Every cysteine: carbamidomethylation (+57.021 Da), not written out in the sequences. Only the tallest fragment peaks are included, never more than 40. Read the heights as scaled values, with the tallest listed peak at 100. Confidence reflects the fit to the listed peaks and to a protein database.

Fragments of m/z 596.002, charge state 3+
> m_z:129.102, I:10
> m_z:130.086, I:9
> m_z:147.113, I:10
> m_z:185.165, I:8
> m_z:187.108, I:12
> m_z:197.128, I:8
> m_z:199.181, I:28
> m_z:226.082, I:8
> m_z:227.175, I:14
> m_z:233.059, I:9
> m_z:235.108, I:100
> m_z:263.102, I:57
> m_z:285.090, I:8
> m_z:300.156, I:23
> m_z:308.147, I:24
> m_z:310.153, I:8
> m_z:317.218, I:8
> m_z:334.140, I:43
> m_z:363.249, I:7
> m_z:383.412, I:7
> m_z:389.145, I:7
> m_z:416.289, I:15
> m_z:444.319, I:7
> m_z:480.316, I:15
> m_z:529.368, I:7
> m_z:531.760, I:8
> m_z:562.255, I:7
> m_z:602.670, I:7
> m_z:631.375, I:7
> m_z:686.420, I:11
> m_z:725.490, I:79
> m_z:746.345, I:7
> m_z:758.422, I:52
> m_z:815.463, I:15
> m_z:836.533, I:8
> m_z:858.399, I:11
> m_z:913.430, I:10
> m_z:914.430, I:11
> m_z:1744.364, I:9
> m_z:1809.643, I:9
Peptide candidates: {"DFALDVSANQPVLVAVK": "90%"}
Elemental formula: C81H132N20O25
Cleavages seen: 8 of 16
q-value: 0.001
Protein match: Discoidin domain-containing receptor 2 (Ddr2, Q62371)
Residues: 592-608
Taxon: Mus musculus
Precursor neutral mass: 1784.984 Da
Order not shown by the fragments: D1-F2, L4-D5, V6-Q10, P11-V12, A15-V16
Explained peaks: y1 (147.113); y3 (317.218); y4 (416.289); y5 (529.368); y7 (725.490); y7²⁺ (363.249); b2 (263.102); b3 (334.140); b5 (562.255); y1-H2O (129.102); y1-NH3 (130.086); y8-NH3 (836.533); a2 (235.108); internal-VS (187.108); internal-PV (197.128); internal-ALD (300.156); internal-PVLVA (480.316)

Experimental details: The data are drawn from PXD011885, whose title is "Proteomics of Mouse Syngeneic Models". organism=Mus musculus. Recorded for this sample: strain: 4T1; tumor type: breast cancer; extract: membrane-enriched fraction. Digestion was done with trypsin. MS2 spectra: HCD, acquired on Q Exactive.